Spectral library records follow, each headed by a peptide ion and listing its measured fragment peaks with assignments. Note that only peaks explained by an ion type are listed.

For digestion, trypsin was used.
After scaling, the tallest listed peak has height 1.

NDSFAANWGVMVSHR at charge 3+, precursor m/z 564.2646
110.071:0.23 = immonium H
120.080:0.90 = immonium F
159.090:0.57 = immonium W
175.119:0.44 = y1
230.077:0.34 = b2
399.212:0.36 = y3
498.280:0.25 = y4
629.317:0.73 = y5
679.327:0.08 = y12-17^2+
728.389:0.26 = y6
785.409:1.00 = y7
954.470:0.09 = y8-17
971.480:0.35 = y8
1085.532:0.24 = y9
1156.572:0.12 = y10
Confidence: very strong